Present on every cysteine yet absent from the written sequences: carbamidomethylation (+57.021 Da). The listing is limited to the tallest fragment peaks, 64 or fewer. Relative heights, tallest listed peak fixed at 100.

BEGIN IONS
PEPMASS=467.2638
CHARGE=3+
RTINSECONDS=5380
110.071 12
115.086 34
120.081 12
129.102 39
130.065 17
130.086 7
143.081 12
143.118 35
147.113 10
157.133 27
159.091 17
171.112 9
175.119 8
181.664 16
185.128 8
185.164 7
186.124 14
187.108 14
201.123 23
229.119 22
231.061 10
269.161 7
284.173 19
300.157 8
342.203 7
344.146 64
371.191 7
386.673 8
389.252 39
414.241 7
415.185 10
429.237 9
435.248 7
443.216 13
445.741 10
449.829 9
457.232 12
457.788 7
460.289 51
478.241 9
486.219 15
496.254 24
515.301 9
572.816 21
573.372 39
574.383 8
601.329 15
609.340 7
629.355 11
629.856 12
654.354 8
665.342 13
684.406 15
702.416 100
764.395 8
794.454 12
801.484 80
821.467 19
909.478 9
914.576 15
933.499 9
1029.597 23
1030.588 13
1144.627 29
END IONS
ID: AAIDDLVELAGGKK
P(correct): 99%
Alternatives: none
PTMs: none; Theoretical neutral mass: 1398.7718 Da; Share of listed intensity explained: 68%; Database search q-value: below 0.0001; Taxon: Mycobacterium tuberculosis; Order taken from the database: G11-K13
Fragment annotation: 147.11 is y1 | 389.25 is y4 | 460.29 is y5 | 573.37 is y6 | 702.42 is y7 | 801.48 is y8 | 914.58 is y9 | 457.79 is y9^2+ | 1029.60 is y10 | 515.30 is y10^2+ | 1144.63 is y11 | 572.82 is y11^2+ | 629.36 is y12^2+ | 143.08 is b2 | 371.19 is b4 | 486.22 is b5 | 129.10 is y1-H2O | 130.09 is y1-NH3 | 684.41 is y7-H2O | 115.09 is a2 | 157.13 is AI-CO internal | 185.13 is AI internal | 186.12 is GK internal | 201.12 is ID-CO internal | 229.12 is ID internal | 231.06 is DD internal | 300.16 is AID internal | 342.20 is LVE internal | 344.15 is IDD internal | 415.19 is AIDD internal | 443.22 is DDLV internal | 457.23 is IDDL internal | 629.86 is y12^2+ M+1

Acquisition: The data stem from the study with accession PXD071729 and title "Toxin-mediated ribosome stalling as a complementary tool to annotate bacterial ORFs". Sampled organism(s): Mycobacterium tuberculosis H37Rv. Digestion enzyme: trypsin. Acquisition was done on Orbitrap Eclipse.